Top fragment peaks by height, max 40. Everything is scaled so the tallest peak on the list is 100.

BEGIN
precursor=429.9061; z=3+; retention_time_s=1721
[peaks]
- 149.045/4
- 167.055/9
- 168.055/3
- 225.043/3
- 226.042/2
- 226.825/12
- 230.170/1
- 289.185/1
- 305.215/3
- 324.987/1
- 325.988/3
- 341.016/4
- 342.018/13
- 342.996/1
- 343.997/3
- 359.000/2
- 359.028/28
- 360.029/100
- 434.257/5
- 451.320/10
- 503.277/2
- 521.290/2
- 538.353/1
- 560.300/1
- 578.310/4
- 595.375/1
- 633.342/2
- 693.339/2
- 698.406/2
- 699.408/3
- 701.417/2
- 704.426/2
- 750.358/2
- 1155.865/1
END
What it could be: {"[+304.2071]-ESGDGSK[+304.2071]": "fairly confident, 90%"}
Molecular formula: C41[13C]14H92N10[15N]4O20; Precursor mass error: +0.1 ppm; Share of listed intensity explained: 15%; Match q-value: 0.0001; Taxon: Bdellovibrio bacteriovorus; Observed mass: 1286.696 Da
Peak assignments: 451.32 y1 +K[+304.2071], 538.35 y2 +S, 595.38 y3 +G, 434.26 b1 +[+304.2071]-E, 521.29 b2 +S, 578.31 b3 +G, 693.34 b4 +D, 750.36 b5 +G, 289.19 y3-H2O++, 503.28 b2-H2O, 560.30 b3-H2O, 305.22 cleaved tag

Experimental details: Sample organism: Bdellovibrio bacteriovorus HD100. Conditions of this sample: strain: HD100 and K-12 MG1655; material: cell pellet; genotype: wild type; medium: Ca/HEPES buffer. The proteins underwent trypsin digestion. Measured on Orbitrap Fusion Lumos.